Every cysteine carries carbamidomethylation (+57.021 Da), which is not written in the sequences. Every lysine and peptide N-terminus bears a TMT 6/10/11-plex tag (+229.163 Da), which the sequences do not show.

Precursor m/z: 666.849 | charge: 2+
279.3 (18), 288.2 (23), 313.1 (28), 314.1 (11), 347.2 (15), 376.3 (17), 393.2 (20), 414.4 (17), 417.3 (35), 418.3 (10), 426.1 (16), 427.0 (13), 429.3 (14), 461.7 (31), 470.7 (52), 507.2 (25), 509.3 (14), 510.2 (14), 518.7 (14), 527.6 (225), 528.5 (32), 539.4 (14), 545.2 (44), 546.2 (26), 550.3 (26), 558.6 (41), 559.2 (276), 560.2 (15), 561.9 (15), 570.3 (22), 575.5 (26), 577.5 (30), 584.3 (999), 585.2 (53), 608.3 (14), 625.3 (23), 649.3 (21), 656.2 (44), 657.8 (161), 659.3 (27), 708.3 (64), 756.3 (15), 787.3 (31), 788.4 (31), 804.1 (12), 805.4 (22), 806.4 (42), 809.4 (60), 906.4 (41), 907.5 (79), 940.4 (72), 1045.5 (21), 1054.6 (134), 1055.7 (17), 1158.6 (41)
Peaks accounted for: 559.2 -> b3-H2O, 657.8 -> precursor-H2O++, 1054.6 -> b7, 940.4 -> b6, 708.3 -> b4, 809.4 -> b5, 507.2 -> y4-NH3, 625.3 -> y5, 393.2 -> y3, 1055.7 -> b7 isotope, 560.2 -> b3-H2O isotope
Best match: AIYMTMNLF [confident]
Formula: C59[13C]4H98N11[15N]O15S2
Intensity explained: 27%
Backbone bonds with an ion: 4 of 8
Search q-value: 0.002
Protein: V-type proton ATPase subunit a (PAPYR_10425, A0ABQ8U8U1)
Position in protein: 318-326
Order taken from the database: A1-M4, L8-F9

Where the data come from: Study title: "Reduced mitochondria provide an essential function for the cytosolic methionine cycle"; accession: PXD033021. The sample material stems from Paratrimastix pyriformis. Recorded for this sample: material: cells; tmt channels: differential centrifugation subcellular fractions (LOPIT). Proteolytic enzyme: trypsin. The peptide ions were fragmented by CID; the mass spectrometer was Orbitrap Fusion. Fragment tolerance: 0.5 m/z.